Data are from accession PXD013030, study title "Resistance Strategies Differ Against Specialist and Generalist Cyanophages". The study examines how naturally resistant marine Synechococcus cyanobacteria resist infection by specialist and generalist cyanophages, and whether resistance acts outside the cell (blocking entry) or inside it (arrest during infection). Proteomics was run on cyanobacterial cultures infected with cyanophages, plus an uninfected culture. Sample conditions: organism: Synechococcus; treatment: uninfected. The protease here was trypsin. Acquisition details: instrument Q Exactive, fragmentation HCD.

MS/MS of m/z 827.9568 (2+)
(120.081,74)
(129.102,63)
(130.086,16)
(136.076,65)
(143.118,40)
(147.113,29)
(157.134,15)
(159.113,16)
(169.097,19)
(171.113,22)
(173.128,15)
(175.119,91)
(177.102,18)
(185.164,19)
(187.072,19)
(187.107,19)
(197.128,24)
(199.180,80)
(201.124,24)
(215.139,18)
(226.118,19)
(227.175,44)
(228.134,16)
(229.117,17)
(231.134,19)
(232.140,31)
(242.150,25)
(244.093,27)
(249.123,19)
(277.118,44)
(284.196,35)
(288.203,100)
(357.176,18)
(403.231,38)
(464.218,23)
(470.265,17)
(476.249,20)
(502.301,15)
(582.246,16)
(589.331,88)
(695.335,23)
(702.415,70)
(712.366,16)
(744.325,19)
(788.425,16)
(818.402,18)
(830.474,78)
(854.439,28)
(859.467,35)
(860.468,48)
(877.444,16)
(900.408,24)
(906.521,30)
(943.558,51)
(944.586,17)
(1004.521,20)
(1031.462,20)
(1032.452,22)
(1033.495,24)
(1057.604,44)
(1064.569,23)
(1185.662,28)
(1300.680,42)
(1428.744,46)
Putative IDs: {"LLGADQNLQLSVDLR": "99%"}
Modified residues: none
Molecular formula: C71H123N21O24
Theoretical neutral mass: 1653.9050 Da
Error: -3.6 ppm
Intensity explained: 57%
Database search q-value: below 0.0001
Order not fixed by the main ion series: none
Fragment ions: y2 at 288.203, y1 at 175.119, y5 at 589.331, a2 at 199.180, y7 at 830.474, y6 at 702.415, y8 at 943.558, y13 at 1428.744, y9 at 1057.604, b2 at 227.175, y11 at 1300.680, internal LG-CO at 143.118, y3 at 403.231, b3 at 284.196, y10 at 1185.662, internal DQ at 244.093, internal LQ at 242.150, internal LS at 201.124, b7-NH3 at 695.335, internal LG at 171.113, internal SV at 187.107, internal SV-H2O at 169.097, internal AD at 187.072, internal LGAD at 357.176, b5 at 470.265, internal DL at 229.117, b7 at 712.366, internal SV-CO at 159.113, internal NL at 228.134, internal LS-CO at 173.128, y4 at 502.301